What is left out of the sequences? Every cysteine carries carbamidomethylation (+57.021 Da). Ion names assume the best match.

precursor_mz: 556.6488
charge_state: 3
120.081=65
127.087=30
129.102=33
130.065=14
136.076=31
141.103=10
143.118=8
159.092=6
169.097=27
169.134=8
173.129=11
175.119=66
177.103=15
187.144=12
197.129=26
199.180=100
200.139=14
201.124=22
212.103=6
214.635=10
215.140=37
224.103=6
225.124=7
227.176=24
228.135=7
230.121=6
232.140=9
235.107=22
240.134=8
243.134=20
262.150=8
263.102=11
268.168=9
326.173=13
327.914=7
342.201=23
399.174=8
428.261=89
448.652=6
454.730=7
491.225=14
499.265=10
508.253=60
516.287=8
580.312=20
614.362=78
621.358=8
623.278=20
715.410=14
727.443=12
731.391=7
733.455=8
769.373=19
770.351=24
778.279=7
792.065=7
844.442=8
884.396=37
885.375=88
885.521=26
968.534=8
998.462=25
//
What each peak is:
| m/z | ion |
|---|---|
| 175.119 | y1+ |
| 232.140 | y2+ |
| 428.261 | y4+ |
| 214.635 | y4++ |
| 614.362 | y6+ |
| 727.443 | y7+ |
| 885.521 | y9+ |
| 243.134 | b2+ |
| 225.124 | b2-H2O+ |
| 326.173 | b3-H2O+ |
| 215.140 | a2+ |
| 240.134 | int. PAA |
Sequence: ELTPAAVTGTLSVPVGR - 0.90
Modified residues: none
Chemical formula: C73H126N20O24
Monoisotopic mass: 1666.9254 Da
Protein: Aspartate-semialdehyde dehydrogenase (asd, Q51344)
Position in protein: 316-332
Species: Pseudomonas aeruginosa
Precursor neutral mass: 1666.925 Da

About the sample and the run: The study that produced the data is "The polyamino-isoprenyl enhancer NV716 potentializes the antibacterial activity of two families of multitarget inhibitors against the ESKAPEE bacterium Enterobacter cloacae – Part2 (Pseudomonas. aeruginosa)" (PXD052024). The biological source of the sample is Pseudomonas aeruginosa BWHPSA046. Sample details: strain: PAO1; material: total cell lysate; extract: streptavidin enrichment of desthiobiotin-clicked proteins. Protease used: trypsin. Acquisition instrument: Q Exactive Plus. Charge deconvolution was applied to those fragments whose charge was readable.